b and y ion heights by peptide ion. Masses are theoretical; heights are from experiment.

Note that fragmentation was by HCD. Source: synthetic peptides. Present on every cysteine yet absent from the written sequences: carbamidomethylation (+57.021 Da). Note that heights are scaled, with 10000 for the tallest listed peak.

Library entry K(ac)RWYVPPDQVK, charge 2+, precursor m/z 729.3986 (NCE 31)
147.113 ... 1600 = y1
246.181 ... 1300 = y2
327.214 ... 200 = b2
374.240 ... 500 = y3
388.216 ... 200 = b5^2
436.742 ... 600 = b6^2
489.267 ... 200 = y4
513.293 ... 200 = b3
586.320 ... 700 = y5
606.812 ... 600 = b9^2
656.346 ... 300 = b10^2
676.357 ... 1100 = b4
683.372 ... 5498 = y6
775.425 ... 10000 = b5
872.478 ... 200 = b6
1084.557 ... 3899 = b8
1131.583 ... 200 = y9
1212.616 ... 2100 = b9
1311.684 ... 900 = b10

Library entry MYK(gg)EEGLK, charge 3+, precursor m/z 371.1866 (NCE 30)
147.113 ... 8501 = y1
260.197 ... 1500 = y2
295.111 ... 1000 = b2
317.218 ... 6602 = y3
409.224 ... 800 = y6^2
446.261 ... 5000 = y4
483.223 ... 300 = b7^2
490.756 ... 1700 = y7^2
537.249 ... 400 = b3
575.304 ... 10000 = y5
817.441 ... 2000 = y6

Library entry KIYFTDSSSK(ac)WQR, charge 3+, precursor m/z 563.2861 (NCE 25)
175.119 ... 2600 = y1
242.186 ... 600 = b2
245.132 ... 800 = y3^2
303.178 ... 3301 = y2
330.185 ... 1500 = y4^2
373.701 ... 2700 = y5^2
384.700 ... 400 = b6^2
405.250 ... 1200 = b3
417.217 ... 1801 = y6^2
428.216 ... 600 = b7^2
460.733 ... 800 = y7^2
489.257 ... 10000 = y3
518.246 ... 200 = y8^2
552.318 ... 1801 = b4
568.770 ... 300 = y9^2
600.301 ... 300 = b10^2
642.304 ... 300 = y10^2
653.366 ... 1000 = b5
659.362 ... 4600 = y4
693.340 ... 400 = b11^2
723.836 ... 200 = y11^2
746.394 ... 6602 = y5
757.370 ... 300 = b12^2
768.393 ... 4500 = b6
833.426 ... 2600 = y6
855.425 ... 2300 = b7
920.458 ... 900 = y7
942.457 ... 1600 = b8
1029.489 ... 900 = b9
1035.485 ... 600 = y8
1199.594 ... 1400 = b10

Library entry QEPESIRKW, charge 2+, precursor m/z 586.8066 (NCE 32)
205.097 ... 200 = y1
258.108 ... 1600 = b2
333.192 ... 200 = y2
345.208 ... 100 = y5^2
409.730 ... 100 = y6^2
458.256 ... 6001 = y7^2
484.762 ... 100 = b8^2
489.293 ... 500 = y3
602.377 ... 400 = y4
689.409 ... 2200 = y5
818.452 ... 1200 = y6
915.505 ... 10000 = y7
1044.547 ... 200 = y8

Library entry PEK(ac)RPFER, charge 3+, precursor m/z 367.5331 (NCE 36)
175.119 ... 7202 = y1
199.108 ... 1801 = b3^2
226.119 ... 300 = y3^2
227.103 ... 600 = b2
274.645 ... 900 = y4^2
304.162 ... 1200 = y2
352.696 ... 700 = y5^2
437.748 ... 3101 = y6^2
451.230 ... 1500 = y3
463.740 ... 300 = b7^2
502.270 ... 4199 = y7^2
548.283 ... 10000 = y4

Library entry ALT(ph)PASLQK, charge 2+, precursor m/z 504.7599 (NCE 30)
147.113 ... 1100 = y1
185.128 ... 2100 = b2
275.171 ... 600 = y2
322.192 ... 1801 = y6^2
366.142 ... 2300 = b3
388.255 ... 300 = y3
475.287 ... 1300 = y4
546.325 ... 1600 = y5
643.377 ... 10000 = y6
824.391 ... 800 = y7

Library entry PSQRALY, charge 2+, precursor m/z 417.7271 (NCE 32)
182.081 ... 2000 = y1
185.092 ... 400 = b2
235.130 ... 300 = b4^2
270.648 ... 800 = b5^2
295.165 ... 200 = y2
327.190 ... 400 = b6^2
469.252 ... 300 = b4
522.303 ... 500 = y4
540.289 ... 900 = b5
650.362 ... 1899 = y5
653.373 ... 800 = b6
737.394 ... 10000 = y6

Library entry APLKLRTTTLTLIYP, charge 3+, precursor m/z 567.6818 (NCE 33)
116.071 ... 10000 = y1
169.097 ... 1000 = b2
279.134 ... 3201 = y2
282.181 ... 400 = b3
491.806 ... 100 = b9^2
548.348 ... 900 = b10^2
598.872 ... 5898 = b11^2
655.414 ... 8999 = b12^2
711.956 ... 2500 = b13^2
793.487 ... 300 = b14^2
1196.736 ... 600 = b11
1309.820 ... 1000 = b12
1422.904 ... 400 = b13

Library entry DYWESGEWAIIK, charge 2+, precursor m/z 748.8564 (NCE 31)
147.113 ... 2800 = y1
260.197 ... 3201 = y2
279.098 ... 2300 = b2
373.281 ... 1801 = y3
444.318 ... 2000 = y4
465.177 ... 1801 = b3
594.219 ... 900 = b4
609.811 ... 300 = y10^2
630.397 ... 1899 = y5
759.440 ... 700 = y6
816.461 ... 3601 = y7
867.316 ... 300 = b7
903.493 ... 10000 = y8
1032.536 ... 7598 = y9
1053.395 ... 100 = b8
1124.432 ... 300 = b9
1218.615 ... 2900 = y10

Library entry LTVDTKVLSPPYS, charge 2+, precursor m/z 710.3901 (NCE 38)
106.050 ... 300 = y1
215.139 ... 2800 = b2
269.113 ... 1400 = y2
366.166 ... 3601 = y3
429.234 ... 500 = b4
463.219 ... 10000 = y4
530.282 ... 600 = b5
550.251 ... 500 = y5
658.377 ... 300 = b6
757.445 ... 1000 = b7
870.529 ... 300 = b8
957.562 ... 500 = b9
1106.573 ... 100 = y10

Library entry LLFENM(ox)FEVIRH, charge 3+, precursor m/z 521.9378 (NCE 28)
156.077 ... 1100 = y1
227.175 ... 2200 = b2
312.178 ... 1100 = y2
425.262 ... 800 = y3
474.242 ... 100 = y7^2
524.330 ... 1000 = y4
531.263 ... 1700 = y8^2
595.785 ... 1500 = y9^2
617.329 ... 100 = b5
653.373 ... 900 = y5
669.319 ... 10000 = y10^2
725.861 ... 2200 = y11^2
764.365 ... 100 = b6
800.441 ... 800 = y6
947.477 ... 200 = y7
1061.520 ... 300 = y8